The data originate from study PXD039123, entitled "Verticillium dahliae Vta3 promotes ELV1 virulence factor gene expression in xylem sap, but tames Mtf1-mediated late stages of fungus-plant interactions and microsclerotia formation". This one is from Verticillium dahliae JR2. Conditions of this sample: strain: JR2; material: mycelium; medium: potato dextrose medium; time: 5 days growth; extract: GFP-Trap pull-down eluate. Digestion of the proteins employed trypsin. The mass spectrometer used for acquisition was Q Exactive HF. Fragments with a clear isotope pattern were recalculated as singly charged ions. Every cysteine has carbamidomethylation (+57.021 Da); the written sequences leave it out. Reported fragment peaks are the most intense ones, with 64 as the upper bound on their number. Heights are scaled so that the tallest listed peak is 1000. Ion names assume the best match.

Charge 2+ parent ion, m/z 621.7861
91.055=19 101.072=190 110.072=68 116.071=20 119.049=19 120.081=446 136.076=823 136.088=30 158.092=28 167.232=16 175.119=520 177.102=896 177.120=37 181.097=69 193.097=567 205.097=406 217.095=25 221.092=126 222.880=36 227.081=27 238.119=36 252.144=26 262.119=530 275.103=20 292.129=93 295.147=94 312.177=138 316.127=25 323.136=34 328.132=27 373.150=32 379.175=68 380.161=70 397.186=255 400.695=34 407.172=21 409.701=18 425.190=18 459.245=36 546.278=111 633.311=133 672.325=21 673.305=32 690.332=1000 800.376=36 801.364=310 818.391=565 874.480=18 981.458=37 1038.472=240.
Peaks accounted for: 175.12 y1, 312.18 y2, 459.25 y3, 546.28 y4, 633.31 y5, 690.33 y6, 818.39 y7, 409.70 y7^2+, 981.46 y8, 1038.47 y9, 205.10 b2, 262.12 b3, 158.09 y1-NH3, 672.33 y6-H2O, 673.31 y6-NH3, 800.38 y7-H2O, 801.36 y7-NH3, 400.70 y7-H2O^2+, 407.17 b4-H2O, 177.10 a2, 193.10 internal GY-CO, 221.09 internal GY, 292.13 internal YQ, 101.07 Imm-Q, 110.07 Imm-H, 120.08 Imm-F, 136.08 Imm-Y
Candidate sequences:
1. GFGYQGSSFHR (0.99)
PTMs: none
Molecular formula: C56H75N17O16
Calculated mass: 1241.5578 Da
Precursor error: -0.1 ppm
Matched intensity: 88%
Backbone bonds with an ion: 9 of 10
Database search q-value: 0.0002
Protein match: Peptidyl-prolyl cis-trans isomerase (BJF96_g9547, A0A2J8BQY5)
Residues: 59-69
Taxon: Verticillium dahliae